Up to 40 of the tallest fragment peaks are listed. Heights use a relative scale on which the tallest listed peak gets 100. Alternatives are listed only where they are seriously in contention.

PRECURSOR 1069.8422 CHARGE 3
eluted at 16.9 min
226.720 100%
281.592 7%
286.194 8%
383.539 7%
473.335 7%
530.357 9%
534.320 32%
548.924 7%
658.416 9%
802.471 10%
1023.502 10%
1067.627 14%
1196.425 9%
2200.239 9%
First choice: [+229.1629]-MYQGAGGEAGGPGASGM[+15.9949]DDDAPPASGGAGPK[+229.1629], probability 0.50; [+229.1629]-M[+15.9949]YQGAGGEAGGPGASGMDDDAPPASGGAGPK[+229.1629], probability 0.10
The peaks do not settle the modification site.
Precursor neutral mass: 3206.505 Da
Ion assignments, assuming the first: 473.34 [y2] | 530.36 [y3] | 658.42 [y5] | 802.47 [y7] | 1067.63 [y10] | 534.32 [y10++] | 1023.50 [b8]

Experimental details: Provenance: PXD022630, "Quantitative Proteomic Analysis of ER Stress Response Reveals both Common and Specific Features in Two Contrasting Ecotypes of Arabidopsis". Taxon: Arabidopsis thaliana. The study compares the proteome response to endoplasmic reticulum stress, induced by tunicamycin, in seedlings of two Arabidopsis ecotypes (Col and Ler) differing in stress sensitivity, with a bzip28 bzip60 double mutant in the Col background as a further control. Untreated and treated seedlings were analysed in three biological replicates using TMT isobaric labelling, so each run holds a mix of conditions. Digestion of the proteins employed trypsin. Instrument: Q Exactive (fragmentation by HCD).